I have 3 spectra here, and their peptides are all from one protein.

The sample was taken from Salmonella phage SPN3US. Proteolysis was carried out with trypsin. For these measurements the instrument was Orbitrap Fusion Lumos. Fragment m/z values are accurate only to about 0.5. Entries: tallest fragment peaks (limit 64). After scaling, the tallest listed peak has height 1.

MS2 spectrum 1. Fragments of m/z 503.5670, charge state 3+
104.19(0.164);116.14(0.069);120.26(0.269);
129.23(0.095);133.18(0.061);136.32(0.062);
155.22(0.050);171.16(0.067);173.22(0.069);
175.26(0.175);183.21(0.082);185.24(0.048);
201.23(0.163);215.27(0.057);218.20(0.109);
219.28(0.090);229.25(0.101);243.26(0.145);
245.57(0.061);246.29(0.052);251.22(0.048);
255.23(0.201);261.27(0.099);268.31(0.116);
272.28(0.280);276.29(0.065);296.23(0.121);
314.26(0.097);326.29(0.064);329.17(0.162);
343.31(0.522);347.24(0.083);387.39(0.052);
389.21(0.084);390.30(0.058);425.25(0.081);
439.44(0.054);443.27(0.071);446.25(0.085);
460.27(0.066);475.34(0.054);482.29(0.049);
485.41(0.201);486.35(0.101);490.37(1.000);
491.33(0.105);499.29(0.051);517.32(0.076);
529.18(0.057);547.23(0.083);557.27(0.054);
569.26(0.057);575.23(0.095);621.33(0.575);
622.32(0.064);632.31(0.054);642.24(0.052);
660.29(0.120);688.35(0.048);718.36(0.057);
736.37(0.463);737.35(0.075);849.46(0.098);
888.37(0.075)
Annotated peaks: 104.19 [immonium M], 120.26 [immonium F], 173.22 [a(2)], 175.26 [y(1)], 183.21 [b(2)-18], 201.23 [b(2)], 255.23 [y(2)-17], 272.28 [y(2)], 296.23 [b(3)-18], 314.26 [b(3)], 326.29 [y(3)-17], 343.31 [y(3)], 387.39 [b(7)^2+], 425.25 [y(7)^2+ or b(4)-18], 443.27 [b(4)], 482.29 [b(5)-18], 490.37 [y(4)], 491.33 [y(4) isotope], 621.33 [y(5)], 622.32 [y(5) isotope], 660.29 [b(6)], 736.37 [y(6)], 737.35 [y(6) isotope], 849.46 [y(7)], 888.37 [b(8)]
Putative peptide: EAIEGC(cam)LDMFAPR
Confidence: very high

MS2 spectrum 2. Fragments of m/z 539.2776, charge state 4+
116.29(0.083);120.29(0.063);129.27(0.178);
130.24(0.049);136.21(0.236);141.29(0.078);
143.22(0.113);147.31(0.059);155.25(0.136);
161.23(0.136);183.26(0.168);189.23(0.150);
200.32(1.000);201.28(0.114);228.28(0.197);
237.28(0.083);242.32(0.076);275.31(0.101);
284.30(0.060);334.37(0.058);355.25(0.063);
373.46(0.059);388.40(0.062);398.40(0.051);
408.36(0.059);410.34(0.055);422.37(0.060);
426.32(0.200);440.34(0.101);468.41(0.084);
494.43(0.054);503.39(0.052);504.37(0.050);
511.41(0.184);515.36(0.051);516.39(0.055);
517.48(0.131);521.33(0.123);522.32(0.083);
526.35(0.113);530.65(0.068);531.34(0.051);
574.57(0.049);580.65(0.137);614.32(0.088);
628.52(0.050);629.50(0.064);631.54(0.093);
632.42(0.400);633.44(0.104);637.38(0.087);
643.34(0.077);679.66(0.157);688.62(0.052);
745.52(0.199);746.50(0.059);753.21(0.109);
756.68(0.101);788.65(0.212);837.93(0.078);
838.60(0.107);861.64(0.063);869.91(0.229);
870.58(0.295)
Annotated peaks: 120.29 [immonium F], 136.21 [immonium Y], 147.31 [y(1)], 200.32 [a(2)], 228.28 [b(2)], 275.31 [y(2)], 373.46 [y(6)^2+], 388.40 [y(3)], 517.48 [y(4)], 526.35 [y(13)^3+], 580.65 [y(14)^3+], 614.32 [y(15)^3+ or y(5)-18], 632.42 [y(5)], 633.44 [y(5) isotope], 679.66 [y(11)^2+], 745.52 [y(6)], 746.50 [y(6) isotope], 753.21 [y(12)^2+ or b(13)-18^2+], 788.65 [y(13)^2+], 869.91 [y(14)^2+]
Putative peptide: NISTYAM(ox)HFTNLLDELKK
Confidence: very high

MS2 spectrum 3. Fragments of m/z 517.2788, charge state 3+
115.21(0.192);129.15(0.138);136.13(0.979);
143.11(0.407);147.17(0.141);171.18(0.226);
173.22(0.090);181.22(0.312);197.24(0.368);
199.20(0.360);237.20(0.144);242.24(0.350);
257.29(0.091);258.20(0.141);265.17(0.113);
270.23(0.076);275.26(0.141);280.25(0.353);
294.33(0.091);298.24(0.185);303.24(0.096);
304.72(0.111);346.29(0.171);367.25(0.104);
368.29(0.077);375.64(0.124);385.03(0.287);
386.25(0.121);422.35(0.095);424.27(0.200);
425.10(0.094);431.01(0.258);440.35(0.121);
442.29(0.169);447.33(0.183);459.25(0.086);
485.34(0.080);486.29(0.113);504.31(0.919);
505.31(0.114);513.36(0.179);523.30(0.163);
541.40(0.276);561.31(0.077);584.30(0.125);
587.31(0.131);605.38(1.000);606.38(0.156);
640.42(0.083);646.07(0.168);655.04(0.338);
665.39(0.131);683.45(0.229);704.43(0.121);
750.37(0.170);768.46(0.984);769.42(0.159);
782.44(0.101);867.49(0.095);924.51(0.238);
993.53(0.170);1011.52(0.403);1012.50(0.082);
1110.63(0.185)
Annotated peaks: 115.21 [a(2)], 129.15 [y(1)-18], 136.13 [immonium Y], 143.11 [b(2)], 147.17 [y(1)], 242.24 [b(3)], 258.20 [y(2)-17], 270.23 [b(6)^2+], 275.26 [y(2)], 303.24 [y(6)^2+], 346.29 [y(3)], 422.35 [b(5)-18], 440.35 [b(5)], 447.33 [y(4)], 486.29 [y(5)-18], 504.31 [y(5)], 505.31 [y(5) isotope], 587.31 [y(6)-18], 605.38 [y(6)], 646.07 [y(13)-18^2+], 655.04 [y(13)^2+], 665.39 [b(8)-18], 683.45 [b(8)], 704.43 [y(14)^2+], 768.46 [y(7)], 769.42 [y(7) isotope], 782.44 [b(9)], 867.49 [y(8)], 924.51 [y(9)], 993.53 [y(10)-18], 1011.52 [y(10)], 1012.50 [y(10) isotope], 1110.63 [y(11)]
Putative peptide: AAVPTVSGVYTGTAQK
Confidence: very high

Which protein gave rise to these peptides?
Uncharacterized protein (SPN3US_0022, G5DEB5).

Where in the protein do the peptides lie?
NISTYAMHFTNLLDELKK (55-72), EAIEGCLDMFAPR (369-381), AAVPTVSGVYTGTAQK (466-481).

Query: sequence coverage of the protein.
The peptides cover 47 of the 617 residues, i.e. 8%.